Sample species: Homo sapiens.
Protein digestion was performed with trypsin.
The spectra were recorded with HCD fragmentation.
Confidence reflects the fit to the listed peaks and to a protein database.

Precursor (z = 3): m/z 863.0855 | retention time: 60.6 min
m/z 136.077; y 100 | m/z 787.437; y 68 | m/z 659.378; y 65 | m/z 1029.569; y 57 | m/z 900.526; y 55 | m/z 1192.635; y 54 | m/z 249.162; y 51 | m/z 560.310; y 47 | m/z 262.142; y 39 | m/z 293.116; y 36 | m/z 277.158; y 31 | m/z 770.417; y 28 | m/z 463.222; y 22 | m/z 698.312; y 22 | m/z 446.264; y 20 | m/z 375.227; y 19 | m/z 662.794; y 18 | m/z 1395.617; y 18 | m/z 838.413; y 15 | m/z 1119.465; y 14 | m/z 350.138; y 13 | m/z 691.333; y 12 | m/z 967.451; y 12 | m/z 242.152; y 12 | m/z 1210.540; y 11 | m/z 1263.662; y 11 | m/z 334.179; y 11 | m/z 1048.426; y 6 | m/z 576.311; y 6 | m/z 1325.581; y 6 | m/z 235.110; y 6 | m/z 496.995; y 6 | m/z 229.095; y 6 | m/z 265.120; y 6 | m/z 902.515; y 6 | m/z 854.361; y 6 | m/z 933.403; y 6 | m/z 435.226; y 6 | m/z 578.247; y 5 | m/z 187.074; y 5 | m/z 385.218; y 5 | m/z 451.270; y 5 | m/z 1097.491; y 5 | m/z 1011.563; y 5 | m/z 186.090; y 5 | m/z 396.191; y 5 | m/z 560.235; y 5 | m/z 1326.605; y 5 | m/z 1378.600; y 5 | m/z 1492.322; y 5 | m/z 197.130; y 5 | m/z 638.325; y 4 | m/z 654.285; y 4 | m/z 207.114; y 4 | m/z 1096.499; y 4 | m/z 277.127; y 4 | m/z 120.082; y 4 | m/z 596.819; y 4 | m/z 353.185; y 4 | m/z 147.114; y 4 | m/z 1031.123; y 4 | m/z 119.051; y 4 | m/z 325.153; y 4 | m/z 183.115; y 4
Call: IYGELDFEENNAYEIQVNAIDK, probability 0.99
Theoretical neutral mass: 2586.2126 Da
Explained intensity: 84%
Bond coverage: 20 of 21
Protein: Protocadherin alpha-12 (PCDHA12, Q9UN75)
Protein's organism: Homo sapiens
Observed mass: 2586.235 Da
Order not fixed by the main ion series: I1-Y2
Peak labels:
147.11 y1
262.14 y2
375.23 y3
446.26 y4
560.31 y5
659.38 y6
787.44 y7
900.53 y8
1029.57 y9
1192.64 y10
596.82 y10^2
1263.66 y11
277.16 b2
334.18 b3
463.22 b4
576.31 b5
691.33 b6
838.41 b7
967.45 b8
1096.50 b9
1210.54 b10
1395.62 b12
770.42 y7-NH3
385.22 y7-H2O^2
1011.56 y9-H2O
1378.60 b12-NH3
249.16 a2
435.23 a4
186.09 internal-NA
187.07 internal-GE
207.11 internal-AY-CO
229.10 internal-NN
235.11 internal-AY
242.15 internal-IQ
265.12 internal-YE-CO
293.12 internal-YE
350.14 internal-YGE
120.08 F immonium
136.08 Y immonium